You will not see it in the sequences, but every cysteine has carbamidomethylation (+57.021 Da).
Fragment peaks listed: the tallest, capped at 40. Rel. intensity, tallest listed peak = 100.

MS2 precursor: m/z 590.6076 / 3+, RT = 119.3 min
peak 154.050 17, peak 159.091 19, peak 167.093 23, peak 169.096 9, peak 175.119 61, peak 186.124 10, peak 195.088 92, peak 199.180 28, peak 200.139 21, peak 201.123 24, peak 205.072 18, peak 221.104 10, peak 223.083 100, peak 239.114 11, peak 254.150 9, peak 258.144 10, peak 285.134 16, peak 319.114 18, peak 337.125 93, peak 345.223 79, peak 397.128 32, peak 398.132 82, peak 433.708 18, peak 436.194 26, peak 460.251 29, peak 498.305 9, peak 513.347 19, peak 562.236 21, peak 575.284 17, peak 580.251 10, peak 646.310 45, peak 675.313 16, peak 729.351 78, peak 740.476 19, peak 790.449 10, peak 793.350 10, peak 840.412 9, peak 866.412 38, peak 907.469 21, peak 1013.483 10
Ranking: {"(+27.99)-GHNVGSLFHM(+15.99)ADDLGR": 0.90}
Mods: formylation on the N-terminus and oxidation on M10; Calculated monoisotopic mass: 1768.7951 Da; Intensity explained: 68%; Backbone bonds with an ion: 10 of 15; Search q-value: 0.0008; Protein: Dystrophin Dp71b (Dmd, A0A023ZT56); Residues: 604-619; Species: Mus musculus; Precursor neutral mass: 1768.801 Da; Order taken from the database: G1-H2, G5-S6, L7-H9, L14-G15
Peak annotations:
y1 175.119
a2 195.088
SL internal 201.123
b2-H2O 205.072
b2 223.083
GSL internal 258.144
FH internal 285.134
b3-H2O 319.114
b3 337.125
y3 345.223
b4 436.194
y4 460.251
b6-H2O 562.236
y5 575.284
b6 580.251
y6 646.310
b7-H2O 675.313
y7-CH4SO 729.351
y7 793.350
y8-CH4SO 866.412
y9-CH4SO 1013.483

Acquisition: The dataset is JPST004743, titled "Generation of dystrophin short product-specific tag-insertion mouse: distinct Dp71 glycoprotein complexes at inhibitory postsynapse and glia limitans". organism=Mus musculus. Digestion was done with trypsin. Acquired on Q Exactive with HCD.